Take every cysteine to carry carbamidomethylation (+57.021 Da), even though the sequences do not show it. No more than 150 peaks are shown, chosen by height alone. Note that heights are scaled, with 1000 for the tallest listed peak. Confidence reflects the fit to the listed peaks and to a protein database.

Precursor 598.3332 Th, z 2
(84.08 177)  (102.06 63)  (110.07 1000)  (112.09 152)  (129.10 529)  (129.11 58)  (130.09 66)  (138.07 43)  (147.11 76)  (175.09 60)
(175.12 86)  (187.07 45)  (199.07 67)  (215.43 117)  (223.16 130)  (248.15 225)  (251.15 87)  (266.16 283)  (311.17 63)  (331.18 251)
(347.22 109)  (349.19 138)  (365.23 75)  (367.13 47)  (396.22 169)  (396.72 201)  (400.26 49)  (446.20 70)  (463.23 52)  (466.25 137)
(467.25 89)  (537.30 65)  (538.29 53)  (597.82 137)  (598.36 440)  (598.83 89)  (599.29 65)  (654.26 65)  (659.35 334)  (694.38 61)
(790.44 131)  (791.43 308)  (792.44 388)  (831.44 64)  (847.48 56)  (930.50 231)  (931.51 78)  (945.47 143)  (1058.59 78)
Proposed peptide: HKVATPVNW[+15.9949]K
Posterior probability: 0.90
Modified residues: oxidation on W9
Molecular formula: C55H86N16O14
Monoisotopic mass: 1194.6509 Da
Precursor error: +0.8 ppm
Intensity explained: 53%
Protein's organism: Frankia alni
Observed mass: 1194.652 Da
Residues the ladder does not order: A4-T5, P6-V7
Ions assigned: 147.11 is y1 +K, 349.19 is y2 +W[+15.9949], 463.23 is y3 +N, 659.35 is y5 +PV, 831.44 is y7 +AT, 930.50 is y8 +V, 1058.59 is y9 +K, 266.16 is b2 +HK, 365.23 is b3 +V, 847.48 is b8, 129.10 is y1-H2O, 130.09 is y1-NH3, 331.18 is y2-H2O, 446.20 is y3-NH3, 248.15 is b2-H2O, 347.22 is b3-H2O, 311.17 is PVN internal, 84.08 is immonium K-NH3, 110.07 is immonium H, 931.51 is y8 M+1

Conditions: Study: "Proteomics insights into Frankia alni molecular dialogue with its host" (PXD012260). The sample was obtained from Frankia alni ACN14a. Recorded for this sample: strain: ACN14a. For digestion, trypsin was used. Measured on Q Exactive.